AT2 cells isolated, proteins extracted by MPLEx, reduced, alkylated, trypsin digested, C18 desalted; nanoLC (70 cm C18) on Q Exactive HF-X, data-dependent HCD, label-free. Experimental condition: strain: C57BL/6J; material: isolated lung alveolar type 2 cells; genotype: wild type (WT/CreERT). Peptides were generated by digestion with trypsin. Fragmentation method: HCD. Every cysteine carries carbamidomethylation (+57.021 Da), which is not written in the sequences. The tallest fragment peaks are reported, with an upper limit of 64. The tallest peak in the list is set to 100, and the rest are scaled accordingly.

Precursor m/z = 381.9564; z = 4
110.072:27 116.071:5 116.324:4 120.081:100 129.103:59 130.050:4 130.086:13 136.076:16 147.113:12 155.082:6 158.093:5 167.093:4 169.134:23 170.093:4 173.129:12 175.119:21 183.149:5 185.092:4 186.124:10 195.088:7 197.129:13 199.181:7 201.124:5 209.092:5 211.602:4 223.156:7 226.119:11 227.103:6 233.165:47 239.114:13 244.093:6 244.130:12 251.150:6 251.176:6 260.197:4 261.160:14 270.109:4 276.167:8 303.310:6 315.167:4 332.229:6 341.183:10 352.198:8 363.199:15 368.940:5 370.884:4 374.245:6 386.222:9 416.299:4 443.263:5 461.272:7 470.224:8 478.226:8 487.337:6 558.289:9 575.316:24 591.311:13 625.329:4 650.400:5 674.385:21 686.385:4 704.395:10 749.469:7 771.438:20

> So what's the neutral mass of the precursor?
1523.796 Da = 4 × (m/z − 1.00728).

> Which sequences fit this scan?
KDPEITHLIDSTR - near certain

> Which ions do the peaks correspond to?
110.072: immonium H, 158.093: y1-NH3, 175.119: y1, 226.119: b2-H2O, 227.103: b2-NH3, 244.130: b2, 276.167: y2, 341.183: b3, 352.198: int(ITH), 363.199: y3, 470.224: b4, 478.226: y4, 591.311: y5, 625.329: b11²⁺, 686.385: y6-H2O, 704.395: y6
Apparently also in the isolation window: FILPVNEGKK, 3+, precursor 382.23. Ions: 147.113: y1, 261.160: b2, 332.229: y3, 374.245: b3, 461.272: y4, 575.316: y5, 674.385: y6, 771.438: y7